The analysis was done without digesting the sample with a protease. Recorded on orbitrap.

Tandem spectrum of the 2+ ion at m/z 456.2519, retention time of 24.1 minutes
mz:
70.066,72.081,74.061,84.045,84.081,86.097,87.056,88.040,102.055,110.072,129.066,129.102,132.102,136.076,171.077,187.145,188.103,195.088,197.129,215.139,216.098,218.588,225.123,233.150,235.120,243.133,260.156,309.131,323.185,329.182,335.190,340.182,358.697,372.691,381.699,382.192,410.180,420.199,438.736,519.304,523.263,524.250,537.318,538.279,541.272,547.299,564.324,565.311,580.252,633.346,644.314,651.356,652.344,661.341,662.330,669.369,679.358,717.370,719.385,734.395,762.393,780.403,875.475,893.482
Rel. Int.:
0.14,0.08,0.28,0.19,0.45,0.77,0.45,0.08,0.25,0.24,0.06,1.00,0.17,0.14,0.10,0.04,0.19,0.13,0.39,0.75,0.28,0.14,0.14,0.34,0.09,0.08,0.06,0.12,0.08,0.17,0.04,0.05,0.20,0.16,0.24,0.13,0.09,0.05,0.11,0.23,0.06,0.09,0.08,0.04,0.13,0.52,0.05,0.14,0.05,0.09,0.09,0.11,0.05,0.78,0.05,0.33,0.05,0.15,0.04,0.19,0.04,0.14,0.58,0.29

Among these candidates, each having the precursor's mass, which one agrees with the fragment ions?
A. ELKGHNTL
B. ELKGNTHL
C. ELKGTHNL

A

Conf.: 99%
Fragment annotation: y1 = 132.102 | y2 = 233.150 | y5 = 541.272 | y6 = 669.369 | y6²⁺ = 335.190 | b2 = 243.133 | b5 = 565.311 | b6 = 679.358 | b6²⁺ = 340.182 | b7 = 780.403 | y3-H2O = 329.182 | y5-H2O = 523.263 | y5-NH3 = 524.250 | y6-H2O = 651.356 | y6-NH3 = 652.344 | b2-H2O = 225.123 | b5-H2O = 547.299 | b6-H2O = 661.341 | b6-NH3 = 662.330 | b7-H2O = 762.393 | b7-H2O²⁺ = 381.699 | b7-NH3²⁺ = 382.192 | a1 = 102.055 | a2 = 215.139 | a5 = 537.318 | NT-CO internal = 188.103 | GH internal = 195.088 | NT internal = 216.098 | GHN internal = 309.131 | KGH internal = 323.185 | GHNT internal = 410.180 | imm. T = 74.061 | imm. E-H2O = 84.045 | imm. K-NH3 = 84.081 | imm. L/I = 86.097 | imm. N = 87.056 | imm. H = 110.072